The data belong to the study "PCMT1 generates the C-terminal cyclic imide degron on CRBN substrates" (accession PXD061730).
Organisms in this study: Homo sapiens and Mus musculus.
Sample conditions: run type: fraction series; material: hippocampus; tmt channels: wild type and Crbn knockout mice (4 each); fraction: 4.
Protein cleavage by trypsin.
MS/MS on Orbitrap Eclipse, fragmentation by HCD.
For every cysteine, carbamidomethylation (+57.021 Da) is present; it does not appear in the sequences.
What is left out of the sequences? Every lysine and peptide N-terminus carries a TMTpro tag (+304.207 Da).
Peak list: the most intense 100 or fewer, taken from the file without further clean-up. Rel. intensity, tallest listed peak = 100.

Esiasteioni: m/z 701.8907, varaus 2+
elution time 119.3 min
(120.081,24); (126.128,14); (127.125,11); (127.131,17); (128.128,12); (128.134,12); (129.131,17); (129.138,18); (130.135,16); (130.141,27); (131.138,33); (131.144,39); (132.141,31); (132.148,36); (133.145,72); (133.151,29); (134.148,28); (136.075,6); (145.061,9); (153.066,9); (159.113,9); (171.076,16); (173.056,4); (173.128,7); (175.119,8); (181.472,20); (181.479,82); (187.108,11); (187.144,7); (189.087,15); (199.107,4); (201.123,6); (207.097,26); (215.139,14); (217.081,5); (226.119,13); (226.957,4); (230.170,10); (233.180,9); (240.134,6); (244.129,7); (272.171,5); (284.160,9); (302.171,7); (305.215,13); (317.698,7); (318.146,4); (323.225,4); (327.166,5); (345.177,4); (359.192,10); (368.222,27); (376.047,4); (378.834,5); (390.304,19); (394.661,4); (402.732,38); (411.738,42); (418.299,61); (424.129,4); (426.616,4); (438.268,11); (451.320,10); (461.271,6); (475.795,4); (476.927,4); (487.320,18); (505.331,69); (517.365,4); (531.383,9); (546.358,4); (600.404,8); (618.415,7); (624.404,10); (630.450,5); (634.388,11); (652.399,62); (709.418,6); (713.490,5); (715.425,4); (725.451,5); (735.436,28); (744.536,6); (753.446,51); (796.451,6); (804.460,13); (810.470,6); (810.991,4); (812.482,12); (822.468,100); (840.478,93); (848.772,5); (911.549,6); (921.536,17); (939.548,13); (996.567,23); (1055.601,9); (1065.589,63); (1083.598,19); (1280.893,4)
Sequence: LSFTSVGSITS
Assignment confidence: confident
Monoisotopic mass: 1401.7676 Da | Precursor neutral mass: 1401.767 Da | Residues the ladder does not order: T10-S11
Annotated peaks: 120.081 (imm F); 126.128 (reporter); 127.125 (reporter); 127.131 (reporter); 128.128 (reporter); 128.134 (reporter); 129.131 (reporter); 129.138 (reporter); 130.135 (reporter); 130.141 (reporter); 131.138 (reporter); 131.144 (reporter); 132.141 (reporter); 132.148 (reporter); 133.145 (reporter); 133.151 (reporter); 134.148 (reporter); 145.061 (int. GS); 159.113 (int. SV-CO); 173.128 (int. SI-CO); 187.108 (int. SV); 187.144 (int. IT-CO); 189.087 (y(2)-H2O); 201.123 (int. SI); 207.097 (y(2)); 215.139 (int. IT); 226.119 (int. SVG-H2O); 244.129 (int. SVG); 302.171 (y(3)-H2O); 305.215 (tag ion); 345.177 (int. TSVG); 359.192 (int. GSIT); 390.304 (a(1)); 418.299 (b(1)); 487.320 (b(2)-H2O); 505.331 (b(2)); 624.404 (a(3)); 634.388 (b(3)-H2O); 652.399 (b(3)); 725.451 (a(4)); 735.436 (b(4)-H2O); 753.446 (b(4)); 812.482 (a(5)); 822.468 (b(5)-H2O); 840.478 (b(5)); 911.549 (a(6)); 921.536 (b(6)-H2O); 939.548 (b(6)); 996.567 (b(7)); 1055.601 (a(8)); 1065.589 (b(8)-H2O); 1083.598 (b(8))